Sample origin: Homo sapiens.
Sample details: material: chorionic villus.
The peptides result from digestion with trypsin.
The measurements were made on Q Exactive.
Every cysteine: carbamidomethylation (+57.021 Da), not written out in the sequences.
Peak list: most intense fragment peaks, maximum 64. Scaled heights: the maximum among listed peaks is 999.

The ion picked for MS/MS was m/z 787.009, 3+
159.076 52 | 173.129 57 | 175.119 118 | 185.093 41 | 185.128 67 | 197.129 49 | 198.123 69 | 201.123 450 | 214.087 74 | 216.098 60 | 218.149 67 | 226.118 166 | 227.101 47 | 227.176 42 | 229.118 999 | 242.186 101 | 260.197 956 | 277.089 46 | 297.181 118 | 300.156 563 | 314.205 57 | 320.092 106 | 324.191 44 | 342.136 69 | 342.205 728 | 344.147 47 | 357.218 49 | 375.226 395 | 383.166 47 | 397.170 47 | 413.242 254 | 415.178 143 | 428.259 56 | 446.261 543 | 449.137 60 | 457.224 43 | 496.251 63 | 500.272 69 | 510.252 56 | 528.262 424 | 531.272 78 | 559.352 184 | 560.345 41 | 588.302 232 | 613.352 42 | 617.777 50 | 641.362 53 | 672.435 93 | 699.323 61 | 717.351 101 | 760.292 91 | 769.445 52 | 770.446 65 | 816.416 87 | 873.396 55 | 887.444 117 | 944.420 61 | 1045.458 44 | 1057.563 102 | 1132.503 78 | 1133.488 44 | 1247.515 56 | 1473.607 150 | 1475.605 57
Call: DGM(+15.99)ELVPQPEDSTAICQCHR (90%)
Calculated monoisotopic mass: 2358.0039 Da
Matched intensity: 9%
Bonds covered: 10 of 19
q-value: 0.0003
From protein: Protein O-glucosyltransferase 3 (POGLUT3, Q7Z4H8)
Protein positions: 480-499
Observed mass: 2358.005 Da
Order taken from the database: D1-M3, L5-Q8, P9-E10, C16-H19
Labelled peaks:
175.12 y1
760.29 y5
873.40 y6
944.42 y7
1045.46 y8
1132.50 y9
1247.52 y10
1473.61 y12
320.09 b3
449.14 b4